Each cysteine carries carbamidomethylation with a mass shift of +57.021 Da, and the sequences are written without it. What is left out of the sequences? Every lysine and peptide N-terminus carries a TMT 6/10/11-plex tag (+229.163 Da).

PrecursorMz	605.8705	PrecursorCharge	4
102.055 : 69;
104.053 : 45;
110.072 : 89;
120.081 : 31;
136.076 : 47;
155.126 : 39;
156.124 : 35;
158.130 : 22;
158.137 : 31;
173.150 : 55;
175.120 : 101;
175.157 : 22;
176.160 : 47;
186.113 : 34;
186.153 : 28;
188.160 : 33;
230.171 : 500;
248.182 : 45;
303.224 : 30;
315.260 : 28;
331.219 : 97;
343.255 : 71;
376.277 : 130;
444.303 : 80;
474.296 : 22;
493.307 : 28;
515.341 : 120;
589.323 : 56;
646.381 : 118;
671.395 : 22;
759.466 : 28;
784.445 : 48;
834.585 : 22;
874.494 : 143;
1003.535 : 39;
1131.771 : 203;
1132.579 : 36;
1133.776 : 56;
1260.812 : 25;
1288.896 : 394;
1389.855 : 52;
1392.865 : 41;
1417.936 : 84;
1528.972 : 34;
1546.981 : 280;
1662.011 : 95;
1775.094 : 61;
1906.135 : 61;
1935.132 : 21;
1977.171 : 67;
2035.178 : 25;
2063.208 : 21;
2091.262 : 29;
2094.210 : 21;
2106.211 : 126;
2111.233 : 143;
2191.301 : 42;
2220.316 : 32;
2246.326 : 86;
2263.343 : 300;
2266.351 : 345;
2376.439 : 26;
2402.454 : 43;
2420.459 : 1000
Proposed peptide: TLAMLDEEPKTKK
Conf.: 0.99
Formula: C97[13C]16H194N20[15N]4O30S | Theoretical neutral mass: 2419.4532 Da | Mass error: -0.1 ppm | Explained intensity: 58% | From protein: Replication factor C subunit 1 (RFC1, P35251) | Observed mass: 2419.453 Da
Fragment assignments:
  2420.459 p+
  230.171 whole tag
  1288.896 y5+
  1546.981 y7+
  874.494 b6+
  376.277 y1+
  515.341 b3+
  646.381 b4+
  331.219 b1+
  1662.011 y8+
  1417.936 y6+
  444.303 b2+
  102.055 imm(E)
  1977.171 y11+
  1775.094 y9+
  1906.135 y10+
  104.053 imm(M)
  1003.535 b7+
  1132.579 b8+
  1528.972 y7-H2O+
  303.224 a1+
  759.466 b5+
  834.585 y3+

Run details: The specimen is from Homo sapiens. Sample details: strain: iPSC line with NKX2-1 GFP and SFTPC tdTomato reporters; material: iPSC-derived alveolar epithelial type 2 cells; genotype: doxycycline-inducible KRAS G12D in AAVS1; extract: whole proteome; tmt mix: doxycycline vs vehicle. The enzyme used for digestion was trypsin. The experiment used Q Exactive HF-X as its mass spectrometer. Fragment m/z values are singly charged equivalents where a charge could be assigned, and as recorded otherwise.